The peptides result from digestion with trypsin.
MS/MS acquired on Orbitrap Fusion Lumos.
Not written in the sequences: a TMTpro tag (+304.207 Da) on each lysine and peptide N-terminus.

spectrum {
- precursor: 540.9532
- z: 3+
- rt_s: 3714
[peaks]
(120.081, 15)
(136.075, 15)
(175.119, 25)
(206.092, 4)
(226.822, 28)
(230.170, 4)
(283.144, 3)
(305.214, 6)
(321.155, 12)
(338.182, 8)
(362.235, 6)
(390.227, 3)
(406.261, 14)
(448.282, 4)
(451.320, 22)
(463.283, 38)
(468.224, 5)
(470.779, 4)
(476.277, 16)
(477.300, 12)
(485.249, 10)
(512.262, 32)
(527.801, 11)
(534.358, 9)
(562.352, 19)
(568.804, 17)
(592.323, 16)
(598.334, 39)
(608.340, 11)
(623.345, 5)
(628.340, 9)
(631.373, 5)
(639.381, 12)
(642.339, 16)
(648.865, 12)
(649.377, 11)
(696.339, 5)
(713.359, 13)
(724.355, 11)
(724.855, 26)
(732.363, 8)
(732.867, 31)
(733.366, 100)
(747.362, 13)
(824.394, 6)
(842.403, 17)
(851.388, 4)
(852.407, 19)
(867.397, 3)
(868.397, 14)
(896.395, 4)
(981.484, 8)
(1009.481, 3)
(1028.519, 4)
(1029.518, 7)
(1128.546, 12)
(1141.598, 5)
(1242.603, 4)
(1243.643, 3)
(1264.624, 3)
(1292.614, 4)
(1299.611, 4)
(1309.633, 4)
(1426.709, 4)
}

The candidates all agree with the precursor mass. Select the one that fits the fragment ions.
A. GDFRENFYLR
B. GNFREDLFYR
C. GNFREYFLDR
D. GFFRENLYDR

Candidate B. b and y ion matches: 4 for A, 13 for B, 7 for C and 2 for D.

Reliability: very high, 99%
Peak identities:
ion	m/z
y4	598.334
b6(2+)	512.262
y1	175.119
b7(2+)	568.804
y6	842.403
b2	476.277
b8(2+)	642.339
imm(Y)	136.075
imm(F)	120.081
y5	713.359
y2-NH3	321.155
y8-NH3	1128.546
y3	485.249
y7-NH3	981.484
y2	338.182
b1	362.235
whole tag	305.214
y6-H2O	824.394
b3	623.345
y5-NH3	696.339
y3-NH3	468.224
a2	448.282
b4(2+)	390.227